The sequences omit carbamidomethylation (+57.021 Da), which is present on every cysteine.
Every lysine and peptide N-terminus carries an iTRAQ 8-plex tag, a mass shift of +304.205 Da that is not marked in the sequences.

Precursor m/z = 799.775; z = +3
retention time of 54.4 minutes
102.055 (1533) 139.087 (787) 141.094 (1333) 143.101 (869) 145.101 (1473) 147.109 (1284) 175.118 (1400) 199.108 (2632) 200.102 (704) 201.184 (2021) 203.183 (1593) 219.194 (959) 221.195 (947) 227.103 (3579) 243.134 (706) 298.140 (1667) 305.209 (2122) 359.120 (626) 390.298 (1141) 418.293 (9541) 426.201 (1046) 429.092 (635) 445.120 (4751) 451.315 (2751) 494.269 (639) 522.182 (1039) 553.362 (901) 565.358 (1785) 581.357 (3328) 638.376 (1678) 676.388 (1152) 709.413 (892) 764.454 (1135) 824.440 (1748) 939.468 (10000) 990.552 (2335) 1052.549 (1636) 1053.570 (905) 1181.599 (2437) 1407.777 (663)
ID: IYGADDIELLPEAQNK (confidence 99%)
Modified residues: only the fixed ones | Chemical formula: C93[13C]14H173N25[15N]2O34 | Calculated monoisotopic mass: 2396.3049 Da | Matched intensity: 75% | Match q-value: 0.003
Explained peaks:
102.055 (1533) [imm(E)] 139.087 (787) [unknown] 141.094 (1333) [unknown] 143.101 (869) [unknown] 145.101 (1473) [unknown] 147.109 (1284) [unknown] 175.118 (1400) [unknown] 199.108 (2632) [int. PE-28] 200.102 (704) [int. AQ] 201.184 (2021) [unknown] 203.183 (1593) [unknown] 219.194 (959) [unknown] 221.195 (947) [unknown] 227.103 (3579) [int. PE] 243.134 (706) [int. IE] 298.140 (1667) [int. PEA] 305.209 (2122) [intact tag] 359.120 (626) [int. GADD] 390.298 (1141) [a1] 418.293 (9541) [b1] 426.201 (1046) [int. PEAQ] 429.092 (635) [unknown] 445.120 (4751) [unknown] 451.315 (2751) [y1] 494.269 (639) [unknown] 522.182 (1039) [unknown] 553.362 (901) [a2] 565.358 (1785) [y2] 581.357 (3328) [b2] 638.376 (1678) [b3] 676.388 (1152) [y3-17] 709.413 (892) [b4] 764.454 (1135) [y4] 824.440 (1748) [b5] 939.468 (10000) [b6] 990.552 (2335) [y6] 1052.549 (1636) [b7] 1053.570 (905) [b7 isotope] 1181.599 (2437) [b8] 1407.777 (663) [b10]

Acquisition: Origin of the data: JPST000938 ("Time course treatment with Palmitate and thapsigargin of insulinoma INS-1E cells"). The sample derives from Rattus rattus. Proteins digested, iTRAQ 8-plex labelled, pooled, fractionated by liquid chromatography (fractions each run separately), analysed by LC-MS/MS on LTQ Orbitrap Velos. Sample conditions: material: INS-1E insulinoma cells; strain: INS-1E. Digest: trypsin. Measured on LTQ Orbitrap Velos (HCD).